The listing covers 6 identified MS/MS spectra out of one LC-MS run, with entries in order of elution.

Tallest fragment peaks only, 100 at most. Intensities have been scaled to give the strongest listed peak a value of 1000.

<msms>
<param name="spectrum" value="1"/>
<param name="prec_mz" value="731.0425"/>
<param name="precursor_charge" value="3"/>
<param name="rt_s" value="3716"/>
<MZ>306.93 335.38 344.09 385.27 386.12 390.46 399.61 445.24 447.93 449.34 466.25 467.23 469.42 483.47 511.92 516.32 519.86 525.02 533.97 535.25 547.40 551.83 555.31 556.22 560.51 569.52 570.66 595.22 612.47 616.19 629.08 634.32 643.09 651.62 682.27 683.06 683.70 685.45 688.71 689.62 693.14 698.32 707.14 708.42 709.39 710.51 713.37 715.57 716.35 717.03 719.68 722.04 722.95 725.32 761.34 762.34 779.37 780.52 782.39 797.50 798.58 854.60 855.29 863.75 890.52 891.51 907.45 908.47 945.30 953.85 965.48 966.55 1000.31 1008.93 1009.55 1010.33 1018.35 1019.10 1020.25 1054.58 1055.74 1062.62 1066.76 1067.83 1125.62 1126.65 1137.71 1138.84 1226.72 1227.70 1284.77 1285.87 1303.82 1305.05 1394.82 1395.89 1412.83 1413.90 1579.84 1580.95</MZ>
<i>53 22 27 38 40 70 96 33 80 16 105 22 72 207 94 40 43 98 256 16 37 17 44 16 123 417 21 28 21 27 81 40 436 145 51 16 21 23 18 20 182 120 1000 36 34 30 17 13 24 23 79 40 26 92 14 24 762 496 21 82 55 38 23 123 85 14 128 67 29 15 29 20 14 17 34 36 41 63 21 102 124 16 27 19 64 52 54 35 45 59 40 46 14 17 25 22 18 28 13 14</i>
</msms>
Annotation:
  466.25 y3+
  595.22 y4+
  682.27 y5+
  779.37 y6+
  907.45 y7+
  1054.58 y8+
  1125.62 y9+
  1226.72 y10+
  612.47 b3+
  797.50 b5+
  399.61 b5++
  447.93 b6++
  965.48 b7+
  1066.76 b8+
  533.97 b8++
  1137.71 b9+
  569.52 b9++
  1284.77 b10+
  643.09 b10++
  1412.83 b11+
  707.14 b11++
  863.75 b14++
  890.52 y7-NH3+
  525.02 b8-H2O++
  560.51 b9-H2O++
  483.47 b7++ or b2+
  725.32 precursor-H2O+++
  467.23 y3+ iso1
  780.52 y6+ iso1
  891.51 y7-NH3+ iso1
  908.47 y7+ iso1
  966.55 b7+ iso1
  1067.83 b8+ iso1
  1126.65 y9+ iso1
  1138.84 b9+ iso1
Peptide: [+229.1629]-RPEGQPATAFQPSEYQR
Est. probability: 99%
Modified residues: a TMT 6/10/11-plex tag on the N-terminus
Calculated mass: 2190.1021 Da
Precursor error: +1.6 ppm
Taxon: Paratrimastix pyriformis
Neutral mass: 2190.106 Da

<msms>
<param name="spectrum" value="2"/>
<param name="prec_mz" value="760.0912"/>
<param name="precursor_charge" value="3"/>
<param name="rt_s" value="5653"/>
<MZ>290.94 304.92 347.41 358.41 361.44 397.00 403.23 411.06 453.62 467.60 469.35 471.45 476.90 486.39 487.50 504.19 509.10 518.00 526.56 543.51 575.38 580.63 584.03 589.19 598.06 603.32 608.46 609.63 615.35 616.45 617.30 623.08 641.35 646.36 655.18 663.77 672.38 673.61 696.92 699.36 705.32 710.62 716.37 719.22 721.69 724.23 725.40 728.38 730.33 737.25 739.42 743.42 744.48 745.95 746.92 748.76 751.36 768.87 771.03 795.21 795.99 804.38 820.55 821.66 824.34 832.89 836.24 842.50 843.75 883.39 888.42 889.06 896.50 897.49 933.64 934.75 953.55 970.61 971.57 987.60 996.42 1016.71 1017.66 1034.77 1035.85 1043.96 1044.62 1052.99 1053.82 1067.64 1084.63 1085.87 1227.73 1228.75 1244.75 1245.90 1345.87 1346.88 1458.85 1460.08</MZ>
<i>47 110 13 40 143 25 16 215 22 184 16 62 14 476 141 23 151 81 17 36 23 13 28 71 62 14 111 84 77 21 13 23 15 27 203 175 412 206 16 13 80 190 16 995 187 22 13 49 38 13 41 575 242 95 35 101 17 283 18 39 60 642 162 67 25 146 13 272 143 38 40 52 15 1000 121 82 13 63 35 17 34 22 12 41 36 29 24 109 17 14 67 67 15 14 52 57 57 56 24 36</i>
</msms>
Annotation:
  486.39 y4+
  615.35 y5+
  672.38 y6+
  743.42 y7+
  842.50 y8+
  970.61 y9+
  1084.63 y10+
  1244.75 y11+
  623.08 y11++
  1458.85 y13+
  471.45 b2+
  608.46 b3+
  304.92 b3++
  361.44 b4++
  820.55 b5+
  411.06 b5++
  933.64 b6+
  467.60 b6++
  1034.77 b7+
  518.00 b7++
  655.18 b9++
  719.22 b10++
  768.87 b11++
  804.38 b12++
  832.89 b13++
  1052.99 b17++
  1016.71 b7-H2O+
  487.50 y4+ iso1
  616.45 y5+ iso1
  744.48 y7+ iso1
  821.66 b5+ iso1
  934.75 b6+ iso1
  971.57 y9+ iso1
  1017.66 b7-H2O+ iso1
Peptide: [+229.1629]-QIHIVLTC[+57.0215]NQVAGEPTIR
Est. probability: 99%
Modified residues: a TMT 6/10/11-plex tag on the N-terminus and carbamidomethylation on C8
Calculated mass: 2277.2466 Da
Precursor error: +2.3 ppm
Taxon: Paratrimastix pyriformis
Neutral mass: 2277.252 Da

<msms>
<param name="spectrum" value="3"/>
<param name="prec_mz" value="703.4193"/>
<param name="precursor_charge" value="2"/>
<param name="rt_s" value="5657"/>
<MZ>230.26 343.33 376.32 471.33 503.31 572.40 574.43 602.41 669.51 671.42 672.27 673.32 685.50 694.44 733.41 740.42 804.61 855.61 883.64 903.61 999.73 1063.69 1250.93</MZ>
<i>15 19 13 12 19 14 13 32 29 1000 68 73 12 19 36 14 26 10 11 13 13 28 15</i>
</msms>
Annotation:
  376.32 y1+
  733.41 y4+
  804.61 y5+
  1063.69 y7+
  343.33 b1+
  503.31 b2+
  602.41 b3+
  673.32 b4+
  883.64 b6+
  574.43 a3+
Peptide: [+229.1629]-LC[+57.0215]VAPIM[+15.9949]K[+229.1629]
Est. probability: 99%
Modified residues: a TMT 6/10/11-plex tag on the N-terminus, carbamidomethylation on C2, oxidation on M7 and a TMT 6/10/11-plex tag on K8
Calculated mass: 1404.8239 Da
Precursor error: +0.1 ppm
Neutral mass: 1404.824 Da

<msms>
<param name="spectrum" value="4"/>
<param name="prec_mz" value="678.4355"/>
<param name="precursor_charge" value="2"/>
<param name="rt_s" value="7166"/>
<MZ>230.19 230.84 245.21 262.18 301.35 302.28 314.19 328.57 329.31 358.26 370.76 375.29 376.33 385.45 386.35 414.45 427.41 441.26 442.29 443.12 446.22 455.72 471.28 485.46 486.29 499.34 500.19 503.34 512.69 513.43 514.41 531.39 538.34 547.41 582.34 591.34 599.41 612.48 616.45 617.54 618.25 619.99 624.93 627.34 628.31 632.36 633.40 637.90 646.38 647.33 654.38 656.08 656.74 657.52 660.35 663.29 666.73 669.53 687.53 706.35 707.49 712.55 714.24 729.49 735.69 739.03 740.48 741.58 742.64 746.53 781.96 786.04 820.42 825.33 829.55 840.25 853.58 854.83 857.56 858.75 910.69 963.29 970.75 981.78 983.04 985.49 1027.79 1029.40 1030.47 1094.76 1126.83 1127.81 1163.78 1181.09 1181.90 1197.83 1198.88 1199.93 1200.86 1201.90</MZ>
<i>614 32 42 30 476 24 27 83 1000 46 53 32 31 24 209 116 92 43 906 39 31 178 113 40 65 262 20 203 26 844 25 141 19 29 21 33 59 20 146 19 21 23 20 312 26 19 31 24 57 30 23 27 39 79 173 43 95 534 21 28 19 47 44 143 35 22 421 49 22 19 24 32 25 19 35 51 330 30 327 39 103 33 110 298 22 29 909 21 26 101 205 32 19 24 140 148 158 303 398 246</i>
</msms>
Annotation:
  262.18 y2+
  375.29 y3+
  446.22 y4+
  503.34 y5+
  616.45 y6+
  729.49 y7+
  857.56 y8+
  970.75 y9+
  1027.79 y10+
  329.31 b1+
  386.35 b2+
  499.34 b3+
  627.34 b4+
  740.48 b5+
  853.58 b6+
  910.69 b7+
  981.78 b8+
  1094.76 b9+
  1181.90 b10+
  245.21 y2-NH3+
  486.29 y5-NH3+
  1163.78 b10-H2O+
  301.35 a1+
  471.28 a3+
  669.53 precursor-H2O++
  500.19 b3+ iso1
  617.54 y6+ iso1
  628.31 b4+ iso1
  741.58 b5+ iso1
  858.75 y8+ iso1
Peptide: [+229.1629]-VGIQLIGAISR
Est. probability: 99%
Modified residues: a TMT 6/10/11-plex tag on the N-terminus
Calculated mass: 1354.8499 Da
Precursor error: +4.8 ppm
Taxon: Paratrimastix pyriformis
Neutral mass: 1354.856 Da

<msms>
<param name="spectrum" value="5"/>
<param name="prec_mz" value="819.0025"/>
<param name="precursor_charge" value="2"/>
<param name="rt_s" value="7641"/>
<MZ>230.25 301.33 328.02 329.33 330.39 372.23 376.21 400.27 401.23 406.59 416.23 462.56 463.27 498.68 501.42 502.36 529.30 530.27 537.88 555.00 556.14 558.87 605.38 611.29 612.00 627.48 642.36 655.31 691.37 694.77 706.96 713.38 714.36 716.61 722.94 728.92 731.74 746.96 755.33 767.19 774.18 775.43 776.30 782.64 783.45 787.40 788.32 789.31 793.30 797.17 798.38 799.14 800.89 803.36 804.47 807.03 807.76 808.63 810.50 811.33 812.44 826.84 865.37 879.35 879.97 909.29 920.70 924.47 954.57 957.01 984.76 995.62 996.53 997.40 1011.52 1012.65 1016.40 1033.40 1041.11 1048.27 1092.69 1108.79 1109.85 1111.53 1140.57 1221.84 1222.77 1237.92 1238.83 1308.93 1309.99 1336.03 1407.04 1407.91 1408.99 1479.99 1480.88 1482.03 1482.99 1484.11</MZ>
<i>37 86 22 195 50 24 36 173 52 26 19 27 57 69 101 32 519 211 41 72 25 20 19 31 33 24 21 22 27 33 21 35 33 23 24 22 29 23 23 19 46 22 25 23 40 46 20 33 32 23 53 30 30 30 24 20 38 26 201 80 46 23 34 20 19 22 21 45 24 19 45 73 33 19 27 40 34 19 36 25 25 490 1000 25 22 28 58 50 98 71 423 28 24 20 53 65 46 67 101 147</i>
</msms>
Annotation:
  416.23 y4+
  642.36 y6+
  713.38 y7+
  954.57 y9+
  1011.52 y10+
  1108.79 y11+
  1308.93 y13+
  329.33 b1+
  400.27 b2+
  924.47 b7+
  995.62 b8+
  1221.84 b10+
  301.33 a1+
  372.23 a2+
  501.42 a3+
  783.45 a6+
  529.30 y5+ or b3+
  401.23 b2+ iso1
  996.53 b8+ iso1
Peptide: [+229.1629]-VAEPGQIAIILAGR
Est. probability: 99%
Modified residues: a TMT 6/10/11-plex tag on the N-terminus
Calculated mass: 1635.9875 Da
Precursor error: +1.8 ppm
Taxon: Paratrimastix pyriformis
Neutral mass: 1635.990 Da

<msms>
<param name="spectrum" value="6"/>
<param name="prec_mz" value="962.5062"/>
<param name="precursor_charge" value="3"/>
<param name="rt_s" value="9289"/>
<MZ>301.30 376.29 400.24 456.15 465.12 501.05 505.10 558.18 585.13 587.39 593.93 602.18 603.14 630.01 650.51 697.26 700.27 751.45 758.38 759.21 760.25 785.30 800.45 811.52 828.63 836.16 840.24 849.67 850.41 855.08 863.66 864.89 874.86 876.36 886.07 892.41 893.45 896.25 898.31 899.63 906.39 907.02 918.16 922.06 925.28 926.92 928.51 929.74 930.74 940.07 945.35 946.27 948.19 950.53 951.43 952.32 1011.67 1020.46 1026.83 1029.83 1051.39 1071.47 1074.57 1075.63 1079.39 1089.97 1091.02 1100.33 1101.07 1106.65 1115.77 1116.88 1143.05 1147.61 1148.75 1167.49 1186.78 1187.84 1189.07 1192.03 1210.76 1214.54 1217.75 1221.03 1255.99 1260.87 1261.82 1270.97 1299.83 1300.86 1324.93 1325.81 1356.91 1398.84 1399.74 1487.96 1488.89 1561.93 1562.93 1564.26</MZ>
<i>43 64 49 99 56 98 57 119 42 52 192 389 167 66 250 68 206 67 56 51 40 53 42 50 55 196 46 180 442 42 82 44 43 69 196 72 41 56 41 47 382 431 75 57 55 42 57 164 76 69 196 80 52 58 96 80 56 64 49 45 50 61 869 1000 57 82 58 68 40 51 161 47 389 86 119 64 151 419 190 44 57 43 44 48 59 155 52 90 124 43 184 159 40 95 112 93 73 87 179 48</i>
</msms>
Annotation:
  863.66 y9+
  1074.57 y11+
  1187.84 y12+
  1324.93 y13+
  1487.96 y14+
  886.07 y17++
  1143.05 y22++
  929.74 b7+
  501.05 b8++
  1115.77 b9+
  1186.78 b10+
  593.93 b10++
  1299.83 b11+
  650.51 b11++
  1398.84 b12+
  700.27 b12++
  1561.93 b13+
  906.39 b15++
  1270.97 b22++
  1148.75 b20-H2O++
  850.41 b14++ or y16++
  930.74 b7+ iso1
  1116.88 b9+ iso1
  1300.86 b11+ iso1
  1325.81 y13+ iso1
  1488.89 y14+ iso1
Peptide: [+229.1629]-GSLDPTEADAIVYHLPNFSGLLGGGR
Est. probability: 99%
Modified residues: a TMT 6/10/11-plex tag on the N-terminus
Calculated mass: 2884.4922 Da
Precursor error: +1.6 ppm
Taxon: Paratrimastix pyriformis
Neutral mass: 2884.497 Da

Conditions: Derived from Paratrimastix pyriformis. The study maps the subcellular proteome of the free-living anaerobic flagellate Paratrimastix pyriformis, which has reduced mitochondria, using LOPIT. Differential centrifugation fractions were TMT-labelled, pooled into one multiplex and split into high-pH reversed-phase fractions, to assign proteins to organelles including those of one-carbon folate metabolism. The sample: material: cells; tmt channels: differential centrifugation subcellular fractions (LOPIT). Digestion was done with trypsin. Instrument and fragmentation method: Orbitrap Fusion, CID. Fragment m/z values are accurate only to about 0.5.